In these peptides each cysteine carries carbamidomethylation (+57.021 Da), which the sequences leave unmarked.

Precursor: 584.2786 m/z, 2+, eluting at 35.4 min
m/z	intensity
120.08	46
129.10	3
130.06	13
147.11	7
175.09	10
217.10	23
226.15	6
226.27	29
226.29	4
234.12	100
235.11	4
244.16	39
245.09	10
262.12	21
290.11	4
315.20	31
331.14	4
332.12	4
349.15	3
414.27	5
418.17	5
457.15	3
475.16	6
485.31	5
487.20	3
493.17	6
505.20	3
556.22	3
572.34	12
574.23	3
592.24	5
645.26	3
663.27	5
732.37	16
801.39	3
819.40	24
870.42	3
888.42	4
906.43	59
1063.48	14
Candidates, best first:
- NFSSCSAVAPK (99%)
PTMs: only the fixed ones
Theoretical neutral mass: 1166.5390 Da
Matched intensity: 79%
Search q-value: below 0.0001
Residues the ladder does not order: N1-F2
Assignments: a(2) (234.12) | y(9) (906.43) | imm. F (120.08) | y(2) (244.16) | y(3) (315.20) | y(8) (819.40) | int(FS-H2O) (217.10) | b(2) (262.12) | y(7) (732.37) | y(6) (572.34) | b(2)-NH3 (245.09) | y(1) (147.11) | y(2)-H2O (226.15) | y(4) (414.27) | b(4)-H2O (418.17) | y(5) (485.31) | int(FS) (235.11) | b(3)-NH3 (332.12) | b(3)-H2O (331.14) | y(9)-H2O (888.42) | y(1)-H2O (129.10) | b(3) (349.15) | y(8)-H2O (801.39)

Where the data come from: The study covers Synechocystis sp. PCC 6803 and Chlamydomonas reinhardtii. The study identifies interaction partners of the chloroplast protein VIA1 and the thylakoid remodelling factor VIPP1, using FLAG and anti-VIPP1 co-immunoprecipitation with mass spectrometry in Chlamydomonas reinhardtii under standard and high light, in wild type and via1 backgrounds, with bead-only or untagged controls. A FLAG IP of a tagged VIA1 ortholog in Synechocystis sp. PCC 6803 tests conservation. Experimental condition: extract: co-immunoprecipitation eluate, in-gel trypsin digest. enzyme=trypsin. The technique used to fragment the peptides was HCD.